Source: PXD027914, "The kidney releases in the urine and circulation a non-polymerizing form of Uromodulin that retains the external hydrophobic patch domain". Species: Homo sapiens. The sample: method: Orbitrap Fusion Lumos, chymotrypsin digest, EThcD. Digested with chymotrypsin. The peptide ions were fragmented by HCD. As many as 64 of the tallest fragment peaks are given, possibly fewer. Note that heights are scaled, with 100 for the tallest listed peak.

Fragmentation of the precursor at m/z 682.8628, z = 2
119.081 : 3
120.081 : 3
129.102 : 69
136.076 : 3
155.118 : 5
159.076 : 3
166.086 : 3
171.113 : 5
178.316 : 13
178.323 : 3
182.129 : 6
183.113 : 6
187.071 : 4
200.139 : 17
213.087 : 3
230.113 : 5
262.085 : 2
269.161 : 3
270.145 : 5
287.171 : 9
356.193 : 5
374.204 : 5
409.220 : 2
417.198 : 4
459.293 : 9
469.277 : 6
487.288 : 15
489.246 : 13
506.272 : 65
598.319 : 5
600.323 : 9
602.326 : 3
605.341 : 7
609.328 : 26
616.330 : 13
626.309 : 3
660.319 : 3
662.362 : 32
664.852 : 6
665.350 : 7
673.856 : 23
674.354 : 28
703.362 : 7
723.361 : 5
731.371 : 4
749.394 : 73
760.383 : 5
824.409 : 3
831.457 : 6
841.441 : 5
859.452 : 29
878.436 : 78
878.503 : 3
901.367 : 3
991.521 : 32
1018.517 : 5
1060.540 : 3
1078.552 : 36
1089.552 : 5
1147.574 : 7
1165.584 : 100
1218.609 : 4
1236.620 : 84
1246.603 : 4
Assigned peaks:
166.086 y1 +F
409.220 y3 +SR
506.272 y4 +P
605.341 y5 +V
662.362 y6 +G
749.394 y7 +S
878.436 y8 +E
991.521 y9 +L
1078.552 y10 +S
1165.584 y11 +S
1236.620 y12 +A
200.139 b2 +KA
287.171 b3 +S
374.204 b4 +S
487.288 b5 +L
616.330 b6 +E
703.362 b7 +S
760.383 b8 +G
859.452 b9 +V
600.323 b12²⁺ +PSR
489.246 y4-NH3
1060.540 y10-H2O
1147.574 y11-H2O
1218.609 y12-H2O
182.129 b2-H2O
183.113 b2-NH3
269.161 b3-H2O
270.145 b3-NH3
356.193 b4-H2O
469.277 b5-H2O
598.319 b6-H2O
841.441 b9-H2O
459.293 a5
831.457 a9
673.856 parent-H2O²⁺
674.354 parent-NH3²⁺
159.076 internal AS
417.198 internal SSLE
120.081 Imm-F
Potential peptides:
#1 KASSLESGVPSRF - almost certain
Modifications: none | Calculated monoisotopic mass: 1363.7096 Da | Precursor error: +1.1 ppm | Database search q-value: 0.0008 | Neutral mass: 1363.711 Da